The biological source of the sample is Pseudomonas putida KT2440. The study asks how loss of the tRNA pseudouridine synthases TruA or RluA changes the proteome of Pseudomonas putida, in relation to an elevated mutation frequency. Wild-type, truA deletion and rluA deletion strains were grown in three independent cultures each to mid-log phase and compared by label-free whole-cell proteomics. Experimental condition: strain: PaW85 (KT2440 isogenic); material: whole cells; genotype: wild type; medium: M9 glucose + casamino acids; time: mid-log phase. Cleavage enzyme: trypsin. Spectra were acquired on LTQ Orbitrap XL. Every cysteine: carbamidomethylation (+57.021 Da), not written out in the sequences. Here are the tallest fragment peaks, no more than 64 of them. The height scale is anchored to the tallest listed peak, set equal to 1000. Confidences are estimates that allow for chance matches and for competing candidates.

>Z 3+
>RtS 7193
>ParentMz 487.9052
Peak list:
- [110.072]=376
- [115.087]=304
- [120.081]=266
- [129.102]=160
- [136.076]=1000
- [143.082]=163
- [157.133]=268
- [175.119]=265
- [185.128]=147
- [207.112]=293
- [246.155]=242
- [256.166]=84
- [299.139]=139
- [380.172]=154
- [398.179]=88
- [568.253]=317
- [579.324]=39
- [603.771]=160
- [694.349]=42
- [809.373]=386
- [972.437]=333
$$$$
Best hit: AALAYYDDFKER (almost certain, 99%)
Mass error: +0.1 ppm | Taxon: Pseudomonas putida | Observed mass: 1460.694 Da
Fragment annotation:
imm Y	136.076
y6+	809.373
y7+	972.437
y8++	568.253
a2+	115.087
internal AL-CO	157.133
imm F	120.081
y1+	175.119
b2+	143.082
y9++	603.771
internal AL	185.128
b3+	256.166
y5+	694.349
y4+	579.324